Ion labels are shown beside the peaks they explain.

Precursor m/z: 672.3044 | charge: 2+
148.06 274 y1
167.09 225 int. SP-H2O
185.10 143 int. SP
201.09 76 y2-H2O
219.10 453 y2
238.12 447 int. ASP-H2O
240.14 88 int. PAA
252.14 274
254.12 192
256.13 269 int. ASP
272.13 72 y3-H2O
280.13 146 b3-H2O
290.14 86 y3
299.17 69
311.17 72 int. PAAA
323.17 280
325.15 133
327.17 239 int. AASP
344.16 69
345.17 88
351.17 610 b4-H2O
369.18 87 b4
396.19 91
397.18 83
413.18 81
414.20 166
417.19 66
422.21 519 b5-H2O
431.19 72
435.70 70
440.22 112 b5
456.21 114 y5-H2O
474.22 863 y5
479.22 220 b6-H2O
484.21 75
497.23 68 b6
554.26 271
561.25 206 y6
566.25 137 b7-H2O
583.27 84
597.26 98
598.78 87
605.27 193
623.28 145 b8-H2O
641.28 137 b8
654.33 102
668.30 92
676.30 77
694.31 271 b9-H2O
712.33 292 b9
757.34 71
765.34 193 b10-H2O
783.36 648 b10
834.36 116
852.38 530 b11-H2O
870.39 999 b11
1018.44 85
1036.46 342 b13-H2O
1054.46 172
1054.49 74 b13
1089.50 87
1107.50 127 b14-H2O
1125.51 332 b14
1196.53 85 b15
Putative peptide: EPAAAGSGAASPSAAE, confident
Chemical formula: C54H86N16O24 | Monoisotopic mass: 1342.6001 Da | Error: -4.3 ppm | Backbone bonds with an ion: 10 of 15 | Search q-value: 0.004 | Organism: Homo sapiens | Observed mass: 1342.594 Da

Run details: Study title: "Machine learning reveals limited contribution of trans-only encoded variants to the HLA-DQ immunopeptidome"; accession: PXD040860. Taxonomy: Homo sapiens. HLA-DQ-bound peptides were purified with an HLA-DQ-specific antibody from 16 HLA-homozygous B lymphoblastoid cell lines covering 14 frequent HLA-DQ molecules. The data were used to train and evaluate a peptide presentation predictor and to test whether trans-only HLA-DQ alpha/beta variants contribute to the HLA-DQ immunopeptidome. Each cell line's eluate was fractionated by reversed-phase HPLC, and each fraction was run separately. Experimental condition: run type: fraction series; strain: IHW09090; material: HLA-homozygous B lymphoblastoid cells; medium: RPMI with 15% fetal bovine serum and sodium pyruvate; extract: HLA-DQ-bound peptides (SPVL3 antibody affinity eluate); fraction: RP-HPLC fraction 14. Keep in mind that nobody digested this sample with a protease before measuring it. The experiment used TripleTOF 5600 as its mass spectrometer.